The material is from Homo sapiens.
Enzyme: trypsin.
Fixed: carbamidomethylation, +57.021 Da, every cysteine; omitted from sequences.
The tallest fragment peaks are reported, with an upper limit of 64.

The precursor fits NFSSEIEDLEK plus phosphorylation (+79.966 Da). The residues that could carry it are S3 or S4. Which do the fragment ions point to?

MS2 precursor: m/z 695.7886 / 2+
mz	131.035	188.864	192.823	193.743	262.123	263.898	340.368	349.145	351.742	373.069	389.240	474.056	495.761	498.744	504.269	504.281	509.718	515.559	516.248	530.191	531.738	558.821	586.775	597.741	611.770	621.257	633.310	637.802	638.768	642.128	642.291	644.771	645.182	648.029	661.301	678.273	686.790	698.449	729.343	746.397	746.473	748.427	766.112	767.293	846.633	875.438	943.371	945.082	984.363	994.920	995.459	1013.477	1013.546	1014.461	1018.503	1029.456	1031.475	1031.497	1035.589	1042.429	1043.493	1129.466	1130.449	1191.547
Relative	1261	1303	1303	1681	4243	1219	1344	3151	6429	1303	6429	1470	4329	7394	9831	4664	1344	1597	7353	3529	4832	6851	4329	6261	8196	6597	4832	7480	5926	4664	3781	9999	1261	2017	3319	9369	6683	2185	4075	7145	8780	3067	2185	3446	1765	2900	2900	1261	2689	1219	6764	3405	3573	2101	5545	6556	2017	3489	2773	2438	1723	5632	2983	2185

Fits S4, not S3: b3 at 349.145 and y8 at 1042.429. The position is S4, as in NFSS[Phospho]EIEDLEK.

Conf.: highly likely
Other possibilities: NFS[Phospho]SEIEDLEK - less likely
Fragment assignments under the best match: 504.269 -> y4 | 516.248 -> y9-H3PO4^2 | 746.397 -> y6 | 686.790 -> precursor-H2O^2 | 389.240 -> y3 | 638.768 -> y10^2 | 1129.466 -> y9 | 633.310 -> y5 | 262.123 -> b2 | 1031.497 -> y9-H3PO4 | 349.145 -> b3 | 875.438 -> y7 | 1042.429 -> y8 | 645.182 -> b5